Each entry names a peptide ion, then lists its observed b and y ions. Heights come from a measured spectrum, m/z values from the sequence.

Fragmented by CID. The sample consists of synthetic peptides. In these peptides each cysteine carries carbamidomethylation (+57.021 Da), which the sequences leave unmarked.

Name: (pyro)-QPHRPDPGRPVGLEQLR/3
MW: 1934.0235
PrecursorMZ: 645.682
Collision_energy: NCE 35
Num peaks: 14
416.262 2 y3
502.252 2 b4
512.757 3 b9²⁺
545.304 1 y4
611.357 100 y11²⁺
714.332 66 b6
715.410 30 y6
717.397 2 y13²⁺
760.392 2 b14²⁺
795.447 1 y14²⁺
824.421 2 b15²⁺
880.963 1 b16²⁺
911.531 7 y8
912.503 4 y16²⁺

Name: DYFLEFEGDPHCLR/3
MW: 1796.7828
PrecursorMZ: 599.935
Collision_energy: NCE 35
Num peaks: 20
279.098 10 b2
293.150 2 y4²⁺
341.676 10 y5²⁺
399.190 4 y6²⁺
426.166 12 b3
427.701 7 y7²⁺
448.234 1 y3
492.222 5 y8²⁺
539.250 7 b4
565.756 17 y9²⁺
585.293 2 y4
630.277 26 y10²⁺
668.293 6 b5
682.345 3 y5
686.819 34 y11²⁺
760.354 100 y12²⁺
815.361 3 b6
944.404 2 b7
1001.425 2 b8
1116.452 1 b9

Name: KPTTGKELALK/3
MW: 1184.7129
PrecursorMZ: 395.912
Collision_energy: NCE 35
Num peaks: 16
130.602 3 y2²⁺
147.113 4 y1
226.155 2 b2
243.140 2 b5²⁺
260.197 2 y2
331.234 3 y3
428.250 2 b4
430.266 1 y8²⁺
444.318 6 y4
463.769 3 b9²⁺
480.790 6 y9²⁺
485.272 3 b5
520.311 16 b10²⁺
529.316 100 y10²⁺
573.361 5 y5
613.367 1 b6

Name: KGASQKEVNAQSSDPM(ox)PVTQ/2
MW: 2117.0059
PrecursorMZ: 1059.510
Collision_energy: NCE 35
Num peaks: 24
444.245 15 y4
600.346 3 b6
688.333 49 y6
729.389 2 b7
803.360 2 y7
828.457 11 b8
837.891 3 b16²⁺
890.392 2 y8
931.433 1 y17²⁺
935.952 16 b18²⁺
942.500 5 b9
977.424 11 y9
986.476 14 b19²⁺
995.463 5 y19²⁺
1013.537 9 b10
1105.483 3 y10
1141.596 12 b11
1176.520 4 y11
1228.628 4 b12
1290.563 3 y12
1315.660 4 b13
1389.631 1 y13
1430.687 100 b14
1674.775 8 b16

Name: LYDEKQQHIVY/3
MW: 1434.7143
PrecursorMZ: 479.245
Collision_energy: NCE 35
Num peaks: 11
182.081 10 y1
277.155 9 b2
281.150 3 y2
392.182 3 b3
458.256 2 y7²⁺
521.751 4 b8²⁺
522.777 10 y8²⁺
578.293 13 b9²⁺
580.291 100 y9²⁺
627.828 68 b10²⁺
661.822 39 y10²⁺

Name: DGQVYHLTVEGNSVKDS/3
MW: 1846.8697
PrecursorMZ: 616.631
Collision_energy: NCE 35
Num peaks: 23
349.172 20 y3
400.183 13 b4
418.193 7 y8²⁺
448.240 20 y4
457.722 7 b8²⁺
507.256 20 b9²⁺
535.272 13 y5
563.246 33 b5
571.777 53 b10²⁺
574.793 20 y11²⁺
600.288 20 b11²⁺
649.315 13 y6
657.310 20 b12²⁺
700.826 27 b13²⁺
706.337 33 y7
724.854 20 y13²⁺
750.360 20 b14²⁺
774.389 20 y14²⁺
814.407 60 b15²⁺
835.379 20 y8
871.921 100 b16²⁺
914.437 13 b8
1013.505 13 b9

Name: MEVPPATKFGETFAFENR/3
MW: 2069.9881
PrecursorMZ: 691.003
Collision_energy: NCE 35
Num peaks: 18
261.090 10 b2
360.159 10 b3
418.204 1 y3
457.212 1 b4
565.273 8 y4
594.292 1 b11²⁺
625.301 1 b6
636.310 6 y5
644.816 3 b12²⁺
673.330 6 y11²⁺
718.350 3 b13²⁺
753.869 5 b14²⁺
783.378 2 y6
807.899 9 y14²⁺
827.403 2 b15²⁺
856.426 100 y15²⁺
905.960 14 y16²⁺
970.481 4 y17²⁺

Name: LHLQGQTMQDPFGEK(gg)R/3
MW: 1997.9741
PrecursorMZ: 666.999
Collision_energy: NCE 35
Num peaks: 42
246.650 2 b4²⁺
251.150 24 b2
273.653 3 y3²⁺
275.161 5 b5²⁺
302.164 2 y4²⁺
339.190 3 b6²⁺
364.234 14 b3
375.698 8 y5²⁺
389.714 11 b7²⁺
417.257 37 y2
424.225 100 y6²⁺
455.234 14 b8²⁺
481.738 18 y7²⁺
492.293 18 b4
519.263 22 b9²⁺
546.299 29 y3
549.314 13 b5
576.777 35 b10²⁺
603.321 64 y4
611.288 17 y9²⁺
625.303 20 b11²⁺
661.812 4 y10²⁺
677.373 21 b6
698.838 9 b12²⁺
725.841 13 y11²⁺
727.348 15 b13²⁺
750.389 38 y5
754.352 28 y12²⁺
778.421 46 b7
791.870 44 b14²⁺
818.381 12 y13²⁺
847.442 97 y6
874.923 99 y14²⁺
909.461 25 b8
912.939 12 b15²⁺
943.452 27 y15²⁺
962.469 32 y7
1037.520 11 b9
1090.528 11 y8
1152.547 41 b10
1322.616 3 y10
1396.668 1 b12

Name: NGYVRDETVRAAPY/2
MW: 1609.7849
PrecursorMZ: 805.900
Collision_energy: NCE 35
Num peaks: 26
279.134 44 y2
335.135 24 b3
350.171 4 y3
434.203 3 b4
468.215 2 b8²⁺
511.251 2 y9²⁺
577.309 16 y5
589.302 9 y10²⁺
590.305 21 b5
595.799 98 b10²⁺
631.318 34 b11²⁺
638.836 6 y11²⁺
666.836 88 b12²⁺
676.378 38 y6
705.331 97 b6
715.363 48 b13²⁺
720.367 13 y12²⁺
748.878 22 y13²⁺
777.425 64 y7
834.374 42 b7
906.468 100 y8
935.422 13 b8
1021.495 57 y9
1034.490 17 b9
1177.596 1 y10
1190.591 1 b10

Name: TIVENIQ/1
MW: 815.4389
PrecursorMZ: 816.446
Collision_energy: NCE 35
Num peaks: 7
260.160 1 y2
374.203 4 y3
443.250 3 b4
503.246 9 y4
557.293 19 b5
602.314 21 y5
670.377 100 b6

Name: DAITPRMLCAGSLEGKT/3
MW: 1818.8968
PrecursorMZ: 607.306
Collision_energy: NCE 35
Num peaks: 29
187.071 6 b2
300.155 15 b3
305.182 2 y3
401.203 18 b4
434.225 5 y4
449.744 4 b8²⁺
461.719 2 y9²⁺
498.256 1 b5
518.261 4 y10²⁺
529.760 7 b9²⁺
547.309 12 y5
565.278 11 b10²⁺
583.781 5 y11²⁺
593.789 5 b11²⁺
634.341 4 y6
637.305 4 b12²⁺
661.831 2 y12²⁺
691.362 8 y7
693.847 4 b13²⁺
710.358 58 y13²⁺
758.368 12 b14²⁺
760.882 100 y14²⁺
785.397 4 b7
786.879 6 b15²⁺
817.424 79 y15²⁺
850.927 85 b16²⁺
852.942 1 y16²⁺
898.482 2 b8
922.430 2 y9

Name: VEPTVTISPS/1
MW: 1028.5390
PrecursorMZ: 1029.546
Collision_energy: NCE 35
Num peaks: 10
427.219 2 b4
504.266 6 y5
526.287 6 b5
603.335 4 y6
627.335 12 b6
704.383 36 y7
740.419 98 b7
801.435 45 y8
827.451 100 b8
924.504 5 b9